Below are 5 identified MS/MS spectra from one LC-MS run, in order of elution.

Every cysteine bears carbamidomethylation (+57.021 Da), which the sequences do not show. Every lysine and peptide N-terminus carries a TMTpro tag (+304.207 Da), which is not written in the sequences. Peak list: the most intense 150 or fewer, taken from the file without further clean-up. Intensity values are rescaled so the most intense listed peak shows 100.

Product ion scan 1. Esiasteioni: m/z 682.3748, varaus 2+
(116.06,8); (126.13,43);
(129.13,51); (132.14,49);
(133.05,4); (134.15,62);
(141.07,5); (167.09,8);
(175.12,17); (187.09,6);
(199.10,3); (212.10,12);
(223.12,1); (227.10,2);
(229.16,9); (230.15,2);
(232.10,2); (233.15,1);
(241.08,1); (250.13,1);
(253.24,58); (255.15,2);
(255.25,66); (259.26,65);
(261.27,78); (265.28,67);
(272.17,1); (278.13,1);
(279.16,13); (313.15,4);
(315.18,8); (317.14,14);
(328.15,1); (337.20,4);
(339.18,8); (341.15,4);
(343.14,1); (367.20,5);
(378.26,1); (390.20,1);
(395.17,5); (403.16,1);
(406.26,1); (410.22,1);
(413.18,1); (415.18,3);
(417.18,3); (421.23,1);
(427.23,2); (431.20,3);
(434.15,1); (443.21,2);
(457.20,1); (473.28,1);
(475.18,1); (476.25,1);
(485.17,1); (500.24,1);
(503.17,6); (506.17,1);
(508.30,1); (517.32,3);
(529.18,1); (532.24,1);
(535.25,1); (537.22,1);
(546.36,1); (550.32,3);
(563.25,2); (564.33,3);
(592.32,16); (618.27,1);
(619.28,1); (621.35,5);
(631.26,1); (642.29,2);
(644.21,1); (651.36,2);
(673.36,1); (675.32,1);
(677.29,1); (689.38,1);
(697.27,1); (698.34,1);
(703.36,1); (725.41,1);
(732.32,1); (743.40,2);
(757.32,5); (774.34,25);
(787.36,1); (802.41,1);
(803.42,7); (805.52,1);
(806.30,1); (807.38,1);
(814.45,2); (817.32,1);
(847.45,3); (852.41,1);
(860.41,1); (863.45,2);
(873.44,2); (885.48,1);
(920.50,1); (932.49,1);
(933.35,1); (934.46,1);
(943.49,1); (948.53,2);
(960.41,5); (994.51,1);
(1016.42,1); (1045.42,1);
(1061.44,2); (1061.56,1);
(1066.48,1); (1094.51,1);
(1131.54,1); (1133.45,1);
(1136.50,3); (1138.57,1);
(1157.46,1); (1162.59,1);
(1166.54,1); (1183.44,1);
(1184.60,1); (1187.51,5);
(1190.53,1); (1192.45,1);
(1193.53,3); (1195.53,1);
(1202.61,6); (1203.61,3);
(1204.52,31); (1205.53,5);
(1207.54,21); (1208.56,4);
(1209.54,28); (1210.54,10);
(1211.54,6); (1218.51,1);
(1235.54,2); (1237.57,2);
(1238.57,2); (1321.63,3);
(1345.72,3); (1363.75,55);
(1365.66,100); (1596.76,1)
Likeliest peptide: SSAAPETLQR (confidence 0.90)
Molecular formula: C51[13C]7H99N15[15N]2O20 | Share of listed intensity explained: 26% | Neutral mass: 1362.735 Da
Matched peaks: 126.13 is tag reporter | 129.13 is tag reporter | 132.14 is tag reporter | 134.15 is tag reporter | 175.12 is y1 | 517.32 is y4 | 550.32 is b3 | 621.35 is b4 | 743.40 is y6 | 814.45 is y7 | 847.45 is b6 | 885.48 is y8 | 1061.56 is b8 | 1363.75 is precursor

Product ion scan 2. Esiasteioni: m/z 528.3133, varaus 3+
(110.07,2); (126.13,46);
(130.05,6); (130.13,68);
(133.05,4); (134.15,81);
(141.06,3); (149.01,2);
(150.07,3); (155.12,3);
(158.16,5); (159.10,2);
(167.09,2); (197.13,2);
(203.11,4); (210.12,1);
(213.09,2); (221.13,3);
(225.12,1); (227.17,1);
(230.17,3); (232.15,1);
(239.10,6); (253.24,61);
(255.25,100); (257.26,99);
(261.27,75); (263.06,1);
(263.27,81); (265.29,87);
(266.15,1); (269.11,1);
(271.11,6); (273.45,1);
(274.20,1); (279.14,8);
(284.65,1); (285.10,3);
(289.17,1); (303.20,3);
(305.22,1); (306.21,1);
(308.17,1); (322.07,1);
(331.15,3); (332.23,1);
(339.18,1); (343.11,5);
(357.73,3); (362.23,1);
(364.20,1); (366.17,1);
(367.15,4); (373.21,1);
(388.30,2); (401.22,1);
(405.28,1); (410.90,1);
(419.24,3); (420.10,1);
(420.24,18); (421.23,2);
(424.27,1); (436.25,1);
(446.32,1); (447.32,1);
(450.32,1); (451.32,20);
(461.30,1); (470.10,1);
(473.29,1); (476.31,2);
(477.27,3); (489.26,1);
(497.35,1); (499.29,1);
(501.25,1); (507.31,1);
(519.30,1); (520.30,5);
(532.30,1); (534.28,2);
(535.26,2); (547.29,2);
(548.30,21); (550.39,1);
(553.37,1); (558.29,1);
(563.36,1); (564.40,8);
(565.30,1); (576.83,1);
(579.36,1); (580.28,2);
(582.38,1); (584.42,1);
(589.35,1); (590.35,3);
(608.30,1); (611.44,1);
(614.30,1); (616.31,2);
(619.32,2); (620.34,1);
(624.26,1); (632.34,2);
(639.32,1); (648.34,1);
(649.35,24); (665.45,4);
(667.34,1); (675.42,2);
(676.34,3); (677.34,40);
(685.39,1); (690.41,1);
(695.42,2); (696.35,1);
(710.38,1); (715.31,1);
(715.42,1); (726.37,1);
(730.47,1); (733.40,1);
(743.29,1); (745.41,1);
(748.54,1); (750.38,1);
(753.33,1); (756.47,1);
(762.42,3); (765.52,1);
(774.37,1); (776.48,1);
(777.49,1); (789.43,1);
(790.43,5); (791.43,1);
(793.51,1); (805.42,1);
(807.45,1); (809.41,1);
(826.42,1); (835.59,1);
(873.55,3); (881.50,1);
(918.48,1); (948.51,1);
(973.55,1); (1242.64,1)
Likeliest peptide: DQEIQTLK (confidence 0.99)
Molecular formula: C57[13C]14H121N13[15N]4O22 | Share of listed intensity explained: 33% | Neutral mass: 1581.918 Da
Matched peaks: 126.13 is tag reporter | 130.13 is tag reporter | 134.15 is tag reporter | 274.20 is y2-NH3(2+) | 420.24 is b1 | 451.32 is y1 | 520.30 is a2 | 548.30 is b2 | 564.40 is y2 | 649.35 is a3 | 665.45 is y3 | 677.34 is b3 | 776.48 is y4-NH3 | 790.43 is b4 | 791.43 is b4 M+1 | 793.51 is y4 | 918.48 is b5

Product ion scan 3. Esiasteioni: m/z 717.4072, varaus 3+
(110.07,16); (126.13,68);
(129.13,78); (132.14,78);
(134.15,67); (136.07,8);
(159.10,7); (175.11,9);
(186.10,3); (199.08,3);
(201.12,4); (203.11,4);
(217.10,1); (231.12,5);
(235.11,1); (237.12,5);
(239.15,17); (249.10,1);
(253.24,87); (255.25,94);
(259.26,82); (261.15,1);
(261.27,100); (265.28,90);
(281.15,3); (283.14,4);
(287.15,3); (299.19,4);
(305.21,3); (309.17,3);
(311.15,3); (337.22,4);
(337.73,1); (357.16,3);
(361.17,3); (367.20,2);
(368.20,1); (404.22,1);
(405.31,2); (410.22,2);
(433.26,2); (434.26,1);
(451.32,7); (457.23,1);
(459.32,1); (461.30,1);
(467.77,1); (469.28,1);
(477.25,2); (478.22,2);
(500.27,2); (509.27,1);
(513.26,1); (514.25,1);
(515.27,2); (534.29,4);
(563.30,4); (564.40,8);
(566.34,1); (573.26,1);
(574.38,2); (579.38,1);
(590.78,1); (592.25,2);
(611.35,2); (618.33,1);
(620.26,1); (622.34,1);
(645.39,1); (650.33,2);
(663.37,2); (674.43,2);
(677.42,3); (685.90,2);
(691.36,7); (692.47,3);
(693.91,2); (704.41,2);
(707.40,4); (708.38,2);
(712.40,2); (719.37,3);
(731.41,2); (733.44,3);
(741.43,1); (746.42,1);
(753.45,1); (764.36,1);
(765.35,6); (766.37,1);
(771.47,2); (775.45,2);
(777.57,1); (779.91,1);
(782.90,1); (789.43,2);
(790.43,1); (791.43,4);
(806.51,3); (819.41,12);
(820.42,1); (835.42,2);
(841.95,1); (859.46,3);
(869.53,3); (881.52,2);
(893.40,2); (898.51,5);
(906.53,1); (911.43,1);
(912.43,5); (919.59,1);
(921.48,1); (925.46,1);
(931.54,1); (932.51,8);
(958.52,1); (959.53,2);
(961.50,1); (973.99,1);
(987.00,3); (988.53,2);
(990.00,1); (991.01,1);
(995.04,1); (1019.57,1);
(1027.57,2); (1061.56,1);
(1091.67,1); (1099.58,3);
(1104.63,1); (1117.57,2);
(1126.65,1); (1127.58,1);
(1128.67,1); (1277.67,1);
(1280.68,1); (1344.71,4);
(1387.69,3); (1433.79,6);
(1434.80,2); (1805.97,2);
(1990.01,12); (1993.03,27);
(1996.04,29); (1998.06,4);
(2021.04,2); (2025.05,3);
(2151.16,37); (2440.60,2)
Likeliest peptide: EEQQLQGNINQLK (confidence 0.90)
Molecular formula: C80[13C]14H158N22[15N]4O30 | Share of listed intensity explained: 30% | Neutral mass: 2149.200 Da
Matched peaks: 126.13 is tag reporter | 129.13 is tag reporter | 132.14 is tag reporter | 134.15 is tag reporter | 434.26 is b1 | 451.32 is y1 | 563.30 is b2 | 564.40 is y2 | 663.37 is a3 | 691.36 is b3 | 692.47 is y3 | 806.51 is y4 | 819.41 is b4 | 820.42 is b4 M+1 | 919.59 is y5 | 932.51 is b5 | 1099.58 is b7-H2O | 1117.57 is b7 | 1344.71 is b9

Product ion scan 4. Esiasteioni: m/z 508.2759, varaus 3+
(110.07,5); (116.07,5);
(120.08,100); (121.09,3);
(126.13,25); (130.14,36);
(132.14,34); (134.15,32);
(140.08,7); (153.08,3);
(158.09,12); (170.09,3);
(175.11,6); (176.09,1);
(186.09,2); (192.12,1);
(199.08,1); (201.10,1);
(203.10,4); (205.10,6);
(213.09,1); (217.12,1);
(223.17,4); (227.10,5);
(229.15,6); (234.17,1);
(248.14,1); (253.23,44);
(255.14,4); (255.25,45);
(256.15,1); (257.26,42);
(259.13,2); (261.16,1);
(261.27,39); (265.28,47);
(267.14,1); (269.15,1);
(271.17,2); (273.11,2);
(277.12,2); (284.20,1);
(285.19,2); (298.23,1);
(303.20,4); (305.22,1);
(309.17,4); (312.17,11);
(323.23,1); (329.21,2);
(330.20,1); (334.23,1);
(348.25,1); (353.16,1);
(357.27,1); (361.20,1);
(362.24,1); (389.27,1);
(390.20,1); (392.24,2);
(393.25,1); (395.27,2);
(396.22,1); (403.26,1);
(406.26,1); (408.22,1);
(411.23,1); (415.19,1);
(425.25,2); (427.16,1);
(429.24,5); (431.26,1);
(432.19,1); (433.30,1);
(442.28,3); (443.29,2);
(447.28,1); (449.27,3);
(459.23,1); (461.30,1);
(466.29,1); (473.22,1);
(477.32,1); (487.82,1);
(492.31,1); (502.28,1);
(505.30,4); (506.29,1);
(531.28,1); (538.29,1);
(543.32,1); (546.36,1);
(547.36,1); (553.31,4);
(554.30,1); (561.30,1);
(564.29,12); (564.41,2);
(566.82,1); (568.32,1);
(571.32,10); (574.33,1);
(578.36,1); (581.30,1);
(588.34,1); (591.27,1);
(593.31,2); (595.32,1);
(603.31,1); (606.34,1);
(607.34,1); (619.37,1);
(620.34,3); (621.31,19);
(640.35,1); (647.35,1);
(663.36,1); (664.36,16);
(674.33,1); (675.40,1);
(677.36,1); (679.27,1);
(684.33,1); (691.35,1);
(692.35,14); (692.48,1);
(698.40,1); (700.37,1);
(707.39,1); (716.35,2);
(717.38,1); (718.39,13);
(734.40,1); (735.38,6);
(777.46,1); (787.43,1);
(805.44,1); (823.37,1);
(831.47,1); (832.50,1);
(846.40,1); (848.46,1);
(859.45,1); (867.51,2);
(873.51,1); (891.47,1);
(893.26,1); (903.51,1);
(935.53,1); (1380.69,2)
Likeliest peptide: GSDGAIFELGPR (confidence 0.99)
Molecular formula: C61[13C]7H108N16[15N]2O21 | Share of listed intensity explained: 48% | Neutral mass: 1521.806 Da
Matched peaks: 120.08 is imm. F | 121.09 is imm. F M+1 | 126.13 is tag reporter | 130.14 is tag reporter | 132.14 is tag reporter | 134.15 is tag reporter | 158.09 is y1-NH3 | 255.14 is y2-NH3 | 256.15 is y2-NH3 M+1 | 312.17 is y3-NH3 | 362.24 is b1 | 390.20 is IFE internal | 425.25 is y4-NH3 | 431.26 is b2-H2O | 442.28 is y4 | 449.27 is b2 | 502.28 is precursor-H2O(3+) | 553.31 is y5-H2O | 564.29 is b3 | 571.32 is y5 | 581.30 is y11(2+) | 603.31 is b4-H2O | 621.31 is b4 | 664.36 is a5 | 674.33 is b5-H2O | 692.35 is b5 | 700.37 is y6-H2O | 718.39 is y6 | 787.43 is b6-H2O | 805.44 is b6 | 831.47 is y7

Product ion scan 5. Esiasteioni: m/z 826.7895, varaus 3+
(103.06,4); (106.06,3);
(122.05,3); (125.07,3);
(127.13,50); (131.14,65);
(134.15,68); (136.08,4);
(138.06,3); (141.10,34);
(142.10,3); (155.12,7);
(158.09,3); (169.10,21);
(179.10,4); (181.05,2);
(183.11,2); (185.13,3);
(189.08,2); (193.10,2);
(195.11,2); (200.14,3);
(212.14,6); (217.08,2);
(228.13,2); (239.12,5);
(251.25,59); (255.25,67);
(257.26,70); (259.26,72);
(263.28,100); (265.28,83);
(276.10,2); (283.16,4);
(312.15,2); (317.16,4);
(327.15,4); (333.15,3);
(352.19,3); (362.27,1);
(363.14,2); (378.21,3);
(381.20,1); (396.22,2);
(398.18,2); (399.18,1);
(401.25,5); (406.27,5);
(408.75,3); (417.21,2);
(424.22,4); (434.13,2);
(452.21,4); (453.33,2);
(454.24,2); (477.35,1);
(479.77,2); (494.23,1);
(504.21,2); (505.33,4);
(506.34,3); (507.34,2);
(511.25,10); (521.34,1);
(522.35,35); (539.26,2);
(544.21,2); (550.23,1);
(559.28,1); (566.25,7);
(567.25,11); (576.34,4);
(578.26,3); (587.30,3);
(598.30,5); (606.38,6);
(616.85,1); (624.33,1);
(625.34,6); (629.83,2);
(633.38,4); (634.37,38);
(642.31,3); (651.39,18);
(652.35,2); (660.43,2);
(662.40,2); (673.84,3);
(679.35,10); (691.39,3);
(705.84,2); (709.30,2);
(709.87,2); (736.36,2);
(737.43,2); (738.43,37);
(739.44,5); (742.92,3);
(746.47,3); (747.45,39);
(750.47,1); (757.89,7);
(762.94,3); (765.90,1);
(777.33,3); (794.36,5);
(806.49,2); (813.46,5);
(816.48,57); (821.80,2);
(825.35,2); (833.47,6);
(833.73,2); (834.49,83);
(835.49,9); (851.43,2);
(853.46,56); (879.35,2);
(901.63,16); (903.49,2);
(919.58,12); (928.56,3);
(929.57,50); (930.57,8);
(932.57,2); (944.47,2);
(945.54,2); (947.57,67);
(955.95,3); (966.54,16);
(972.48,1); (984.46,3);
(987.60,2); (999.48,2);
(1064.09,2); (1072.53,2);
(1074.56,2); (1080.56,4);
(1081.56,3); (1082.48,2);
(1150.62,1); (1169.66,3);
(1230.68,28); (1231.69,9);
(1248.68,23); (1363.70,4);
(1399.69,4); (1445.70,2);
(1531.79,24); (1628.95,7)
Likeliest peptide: TVELSIPADPANLDSEAK (confidence 0.99)
Molecular formula: C96[13C]14H182N22[15N]4O37 | Share of listed intensity explained: 51% | Neutral mass: 2477.347 Da
Matched peaks: 127.13 is tag reporter | 131.14 is tag reporter | 134.15 is tag reporter | 217.08 is SE internal | 228.13 is NL internal | 396.22 is PANL internal | 406.27 is b1 | 505.33 is b2 | 511.25 is PANLD internal | 522.35 is y2 | 566.25 is PADPAN internal | 606.38 is a3 | 633.38 is y3-H2O | 634.37 is b3 | 651.39 is y3 | 673.84 is y10-NH3(2+) | 738.43 is y4 | 739.44 is y4 M+1 | 747.45 is b4 | 757.89 is y12-NH3(2+) | 806.49 is a5 | 816.48 is b5-H2O | 834.49 is b5 | 835.49 is b5 M+1 | 853.46 is y5 | 919.58 is a6 | 929.57 is b6-H2O | 930.57 is b6-H2O M+1 | 947.57 is b6 | 966.54 is y6 | 1080.56 is y7 | 1081.56 is y7 M+1 | 1230.68 is b9 | 1231.69 is b9 M+1 | 1248.68 is y9 | 1363.70 is y10 | 1531.79 is y12

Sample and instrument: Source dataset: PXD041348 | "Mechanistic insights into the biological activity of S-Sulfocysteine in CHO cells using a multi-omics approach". The sample comes from Cricetulus griseus. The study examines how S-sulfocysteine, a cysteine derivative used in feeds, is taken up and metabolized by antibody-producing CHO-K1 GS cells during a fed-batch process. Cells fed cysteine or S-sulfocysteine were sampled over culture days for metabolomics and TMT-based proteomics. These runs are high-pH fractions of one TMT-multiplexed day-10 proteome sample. The sample: run type: fraction series; strain: CHO-K1 GS; material: cells; extract: tryptic peptides, high pH reversed-phase fraction; fraction: fraction 2. The digesting enzyme was trypsin. Data acquired on timsTOF Pro.